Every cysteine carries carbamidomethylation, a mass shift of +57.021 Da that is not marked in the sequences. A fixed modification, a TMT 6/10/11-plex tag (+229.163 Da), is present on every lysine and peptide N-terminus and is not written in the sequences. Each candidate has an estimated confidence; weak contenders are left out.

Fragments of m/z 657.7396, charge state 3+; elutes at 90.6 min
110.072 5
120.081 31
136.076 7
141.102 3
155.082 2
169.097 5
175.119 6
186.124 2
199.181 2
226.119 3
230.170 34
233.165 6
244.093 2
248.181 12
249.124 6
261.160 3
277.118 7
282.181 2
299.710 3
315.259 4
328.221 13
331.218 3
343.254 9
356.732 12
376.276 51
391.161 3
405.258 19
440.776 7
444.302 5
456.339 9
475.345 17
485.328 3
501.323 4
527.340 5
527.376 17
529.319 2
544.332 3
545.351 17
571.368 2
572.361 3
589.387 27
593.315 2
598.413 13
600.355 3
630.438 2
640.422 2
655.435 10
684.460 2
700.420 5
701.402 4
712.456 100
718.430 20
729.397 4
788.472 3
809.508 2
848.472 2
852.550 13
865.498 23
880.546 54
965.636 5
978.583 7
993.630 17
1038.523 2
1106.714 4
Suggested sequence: LLAAGGPALLFENVK [99%]
Molecular formula: C87[13C]8H157N19[15N]2O23 | Intensity explained: 78% | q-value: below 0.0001 | Protein match: 3-octaprenyl-4hydroxybenzoate decarboxylase (Synpcc7942_2588, Q31K01) | Protein positions: 38-52 | Protein's organism: Synechococcus elongatus | Order taken from the database: none
Identified fragments:
110.072 5 unknown
120.081 31 immonium F
136.076 7 unknown
141.102 3 int PA-CO
155.082 2 int GP
169.097 5 int PA
175.119 6 unknown
186.124 2 unknown
199.181 2 unknown
226.119 3 int GPA
230.170 34 tag ion
233.165 6 int LF-CO
244.093 2 int EN
248.181 12 unknown
249.124 6 int FE-CO
261.160 3 int LF
277.118 7 int FE
282.181 2 int PAL
299.710 3 unknown
315.259 4 a1+
328.221 13 unknown
331.218 3 unknown
343.254 9 b1+
356.732 12 unknown
376.276 51 y1+
391.161 3 int FEN
405.258 19 unknown
440.776 7 unknown
444.302 5 unknown
456.339 9 b2+
475.345 17 y2+
485.328 3 unknown
501.323 4 unknown
527.340 5 unknown
527.376 17 b3+
529.319 2 unknown
544.332 3 unknown
545.351 17 unknown
571.368 2 unknown
572.361 3 y3-NH3+
589.387 27 y3+
593.315 2 unknown
598.413 13 b4+
600.355 3 unknown
630.438 2 unknown
640.422 2 unknown
655.435 10 b5+
684.460 2 a6+
700.420 5 y4-H2O+
701.402 4 y4-NH3+
712.456 100 b6+
718.430 20 y4+
729.397 4 unknown
788.472 3 unknown
809.508 2 b7+
848.472 2 y5-NH3+
852.550 13 a8+
865.498 23 y5+
880.546 54 b8+
965.636 5 a9+
978.583 7 y6+
993.630 17 b9+
1038.523 2 unknown
1106.714 4 b10+

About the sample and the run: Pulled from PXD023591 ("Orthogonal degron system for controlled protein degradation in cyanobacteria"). The biological source of the sample is Synechococcus elongatus PCC 7942 = FACHB-805. Recorded for this sample: strain: PCC 7942; method: TMT labelling, nanoLC-MS/MS Q Exactive HF-X, HCD DDA; mixed conditions: uninduced, 2 h induced, 4 h induced degron system (3 replicates each). The proteins had been digested by trypsin.